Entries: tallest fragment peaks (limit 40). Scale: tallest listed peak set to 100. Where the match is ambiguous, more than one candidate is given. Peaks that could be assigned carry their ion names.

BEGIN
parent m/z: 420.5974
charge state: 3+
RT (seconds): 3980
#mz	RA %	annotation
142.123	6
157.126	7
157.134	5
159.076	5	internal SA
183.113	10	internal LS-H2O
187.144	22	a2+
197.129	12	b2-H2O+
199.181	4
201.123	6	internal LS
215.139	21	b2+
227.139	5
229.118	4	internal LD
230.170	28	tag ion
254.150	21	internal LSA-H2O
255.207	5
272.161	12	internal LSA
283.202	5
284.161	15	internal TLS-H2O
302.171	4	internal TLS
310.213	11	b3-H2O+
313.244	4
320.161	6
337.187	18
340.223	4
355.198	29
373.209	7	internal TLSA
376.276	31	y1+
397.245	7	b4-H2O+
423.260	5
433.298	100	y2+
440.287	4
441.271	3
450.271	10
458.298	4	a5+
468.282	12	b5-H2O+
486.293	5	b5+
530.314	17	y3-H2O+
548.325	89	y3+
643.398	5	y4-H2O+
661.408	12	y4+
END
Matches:
1) LTLSALLDGK[TMT6plex]: likely
2) LTLSALIDGK[TMT6plex]: unlikely
Leucine and isoleucine cannot be told apart here.

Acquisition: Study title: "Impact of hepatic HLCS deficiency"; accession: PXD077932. The sample material stems from Mus musculus. Experimental condition: run type: fraction series; material: liver; genotype: Hlcs floxed; time: 24 h fasted; tmt mix: eGFP-injected control and iCre-injected Hlcs liver knockout; fraction: 8. Cleaved with trypsin. Acquisition details: instrument Orbitrap Fusion Lumos, fragmentation HCD.